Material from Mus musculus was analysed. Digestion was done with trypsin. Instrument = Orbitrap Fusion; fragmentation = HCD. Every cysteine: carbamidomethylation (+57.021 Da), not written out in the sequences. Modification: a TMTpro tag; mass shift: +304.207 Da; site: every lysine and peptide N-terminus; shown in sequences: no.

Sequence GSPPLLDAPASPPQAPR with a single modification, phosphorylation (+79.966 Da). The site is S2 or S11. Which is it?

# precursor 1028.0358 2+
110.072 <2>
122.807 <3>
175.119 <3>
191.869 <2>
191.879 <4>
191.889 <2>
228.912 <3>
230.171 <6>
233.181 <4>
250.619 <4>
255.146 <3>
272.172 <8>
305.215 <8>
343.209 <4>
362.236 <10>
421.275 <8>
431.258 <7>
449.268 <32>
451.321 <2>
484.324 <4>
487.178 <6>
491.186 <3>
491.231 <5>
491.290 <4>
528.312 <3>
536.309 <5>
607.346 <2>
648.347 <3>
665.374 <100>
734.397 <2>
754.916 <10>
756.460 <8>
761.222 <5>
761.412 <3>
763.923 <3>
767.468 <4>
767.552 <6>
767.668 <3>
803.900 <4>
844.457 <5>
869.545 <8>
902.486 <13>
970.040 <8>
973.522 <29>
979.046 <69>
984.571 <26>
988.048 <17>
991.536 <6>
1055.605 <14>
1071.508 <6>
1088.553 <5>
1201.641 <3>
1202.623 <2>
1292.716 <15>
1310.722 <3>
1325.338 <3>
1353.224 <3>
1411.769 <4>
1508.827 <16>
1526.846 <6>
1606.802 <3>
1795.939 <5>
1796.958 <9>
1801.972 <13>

S11 is the site: GSPPLLDAPAS[Phospho]PPQAPR. The evidence from b2 at 449.268, b7 at 984.571 and b8 at 1055.605 fits S11 and not S2.

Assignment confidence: 0.99
Peak annotations: y1 175.119, y2-NH3 255.146, y2 272.172, cleaved tag 305.215, y3 343.209, b1 362.236, a2 421.275, b2-H2O 431.258, b2 449.268, b3-H2O 528.312, internal PPLLD 536.309, internal PPLLDA 607.346, y6-NH3 648.347, y6 665.374, y7-H3PO4 734.397, y15-H3PO4^2 754.916, b5 756.460, y15^2 803.900, b6 869.545, y9-H3PO4 902.486, y10-H3PO4 973.522, p-H3PO4^2 979.046, b7 984.571, b8 1055.605, y10 1071.508, y11-H3PO4 1088.553, y12-H3PO4 1201.641, b11-H3PO4 1292.716, y14-H3PO4 1411.769, y15-H3PO4 1508.827, y15 1606.802